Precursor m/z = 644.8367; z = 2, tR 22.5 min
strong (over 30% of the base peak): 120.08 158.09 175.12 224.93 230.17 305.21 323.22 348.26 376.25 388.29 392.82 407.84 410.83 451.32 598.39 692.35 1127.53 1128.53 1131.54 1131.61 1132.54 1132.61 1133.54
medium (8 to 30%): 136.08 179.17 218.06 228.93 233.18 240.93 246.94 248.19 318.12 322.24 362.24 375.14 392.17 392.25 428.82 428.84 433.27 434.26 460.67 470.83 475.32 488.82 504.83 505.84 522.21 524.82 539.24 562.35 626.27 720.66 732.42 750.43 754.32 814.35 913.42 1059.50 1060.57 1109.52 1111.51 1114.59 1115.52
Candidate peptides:
  (+304.21)-AVSTSFGC(+57.02)R [99%]
Modified residues: a TMTpro tag on the N-terminus and carbamidomethylation on C8 | Molecular formula: C48[13C]7H90N14[15N]2O17S | Calculated monoisotopic mass: 1287.6566 Da | Precursor mass error: +1.7 ppm | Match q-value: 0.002 | Source protein: Disco-interacting protein 2 homolog C (Dip2c, D3ZZB0) | Neutral mass: 1287.659 Da
Fragment ions: {"120.08": "imm. F", "158.09": "y1-NH3+", "175.12": "y1+", "305.21": "whole tag", "318.12": "y2-NH3+", "348.26": "a1+", "375.14": "y3-NH3+", "376.25": "b1+", "392.17": "y3+", "475.32": "b2+", "522.21": "y4-NH3+", "539.24": "y4+", "562.35": "b3+", "626.27": "y5+", "732.42": "b5-H2O+", "750.43": "b5+", "814.35": "y7+", "913.42": "y8+"}

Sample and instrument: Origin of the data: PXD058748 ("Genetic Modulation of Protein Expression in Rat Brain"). Sample from Rattus norvegicus. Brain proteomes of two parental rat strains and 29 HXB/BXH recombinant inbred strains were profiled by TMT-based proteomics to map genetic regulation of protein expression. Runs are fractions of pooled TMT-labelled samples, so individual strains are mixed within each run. Recorded for this sample: material: whole brain. The proteins were cleaved with trypsin. Instrument = Orbitrap Fusion; fragmentation = HCD.